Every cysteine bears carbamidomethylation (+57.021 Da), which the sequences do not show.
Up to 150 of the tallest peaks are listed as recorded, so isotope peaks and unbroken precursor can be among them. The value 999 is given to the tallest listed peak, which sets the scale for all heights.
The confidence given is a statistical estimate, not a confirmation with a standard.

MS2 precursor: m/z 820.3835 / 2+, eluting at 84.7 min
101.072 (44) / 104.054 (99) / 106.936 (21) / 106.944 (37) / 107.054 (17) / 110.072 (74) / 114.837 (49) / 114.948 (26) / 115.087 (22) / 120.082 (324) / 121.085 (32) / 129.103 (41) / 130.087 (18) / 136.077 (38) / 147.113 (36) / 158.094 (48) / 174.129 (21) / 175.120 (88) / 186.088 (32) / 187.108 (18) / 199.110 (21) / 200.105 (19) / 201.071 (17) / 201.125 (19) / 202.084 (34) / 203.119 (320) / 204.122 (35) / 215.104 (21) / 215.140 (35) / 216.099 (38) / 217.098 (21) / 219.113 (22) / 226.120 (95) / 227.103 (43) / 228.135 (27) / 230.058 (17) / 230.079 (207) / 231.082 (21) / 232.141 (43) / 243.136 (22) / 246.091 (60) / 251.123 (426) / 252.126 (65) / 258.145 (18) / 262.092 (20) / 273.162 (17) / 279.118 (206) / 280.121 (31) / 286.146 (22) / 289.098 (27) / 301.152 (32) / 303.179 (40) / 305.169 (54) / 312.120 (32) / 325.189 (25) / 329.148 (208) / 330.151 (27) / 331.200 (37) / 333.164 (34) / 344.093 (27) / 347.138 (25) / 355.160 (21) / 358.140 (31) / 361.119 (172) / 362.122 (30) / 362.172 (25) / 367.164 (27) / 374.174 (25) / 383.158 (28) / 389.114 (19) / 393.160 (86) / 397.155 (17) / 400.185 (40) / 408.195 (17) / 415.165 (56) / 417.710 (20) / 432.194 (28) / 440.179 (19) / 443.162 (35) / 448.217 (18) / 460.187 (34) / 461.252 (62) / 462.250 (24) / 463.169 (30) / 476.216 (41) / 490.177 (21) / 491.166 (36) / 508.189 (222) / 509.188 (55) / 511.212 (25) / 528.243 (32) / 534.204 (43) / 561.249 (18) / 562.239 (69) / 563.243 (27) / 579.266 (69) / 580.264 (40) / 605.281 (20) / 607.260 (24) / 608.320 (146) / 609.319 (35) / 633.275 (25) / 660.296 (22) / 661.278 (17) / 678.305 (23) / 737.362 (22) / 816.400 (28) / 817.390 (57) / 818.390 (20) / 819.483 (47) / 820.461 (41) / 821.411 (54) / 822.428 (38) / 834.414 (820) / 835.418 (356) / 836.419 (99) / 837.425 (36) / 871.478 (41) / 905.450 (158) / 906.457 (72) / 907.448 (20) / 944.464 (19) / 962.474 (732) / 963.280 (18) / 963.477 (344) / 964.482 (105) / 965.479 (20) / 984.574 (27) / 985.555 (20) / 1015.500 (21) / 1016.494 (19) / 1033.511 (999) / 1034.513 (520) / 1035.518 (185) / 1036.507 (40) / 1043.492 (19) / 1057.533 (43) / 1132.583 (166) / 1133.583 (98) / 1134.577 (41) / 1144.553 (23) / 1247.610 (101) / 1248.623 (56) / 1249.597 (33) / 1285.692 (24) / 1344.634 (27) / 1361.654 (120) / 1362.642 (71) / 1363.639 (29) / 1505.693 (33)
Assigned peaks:
mz,ion
104.054,Imm-M
120.082,Imm-F
121.085,Imm-F isotope
158.094,y1-NH3
175.120,y1
187.108,internal-DV-CO
199.110,internal-PE-CO
200.105,internal-AGA
202.084,internal-ND-CO
215.104,internal-DV
226.120,internal-GAP
227.103,internal-PE
228.135,internal-VAG
230.079,internal-ND
231.082,internal-ND isotope
232.141,y2
246.091,internal-MN
251.123,a2
252.126,a2 isotope
279.118,b2
280.121,b2 isotope
303.179,y3
329.148,internal-NDV
330.151,internal-NDV isotope
355.160,internal-GAPE
361.119,internal-MND
362.122,internal-MND isotope
374.174,internal-PEF
393.160,b3
400.185,internal-NDVA
417.710,y8++
460.187,internal-MNDV
461.252,y5
490.177,b4-H2O
491.166,b4-NH3
508.189,b4
509.188,b4 isotope
579.266,a5
580.264,a5 isotope
607.260,b5
608.320,y6
609.319,y6 isotope
737.362,y7
816.400,y8-H2O
817.390,y8-NH3
818.390,y8-NH3 isotope
834.414,y8
835.418,y8 isotope
836.419,y8 2nd isotope
837.425,y8 3rd isotope
905.450,y9
906.457,y9 isotope
944.464,y10-H2O
962.474,y10
963.477,y10 isotope
964.482,y10 2nd isotope
965.479,y10 3rd isotope
1015.500,y11-H2O
1033.511,y11
1034.513,y11 isotope
1035.518,y11 2nd isotope
1132.583,y12
1133.583,y12 isotope
1134.577,y12 2nd isotope
1247.610,y13
1248.623,y13 isotope
1344.634,y14-NH3
1361.654,y14
Putative peptide: FMNDVAGAPEFGTAGR
Reliability: 99%
Modified residues: none | Explained intensity: 76% | Bond coverage: 13 of 15 | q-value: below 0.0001 | Protein: NADH-ubiquinone oxidoreductase 78 kDa subunit, mitochondrial (CAALFM_CR10140WA, A0A1D8PU51) | Residues: 181-196 | Protein's organism: Candida albicans | Observed mass: 1638.752 Da | Order not shown by the fragments: F1-M2, G12-T13

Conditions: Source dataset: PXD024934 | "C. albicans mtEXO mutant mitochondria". The sample analysed here came from Candida albicans. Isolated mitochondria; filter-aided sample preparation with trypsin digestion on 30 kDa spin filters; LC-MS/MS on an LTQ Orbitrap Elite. Sample details: material: isolated mitochondria; extract: FASP trypsin digest. The proteins underwent trypsin digestion. MS/MS on LTQ Orbitrap Elite, fragmentation by HCD.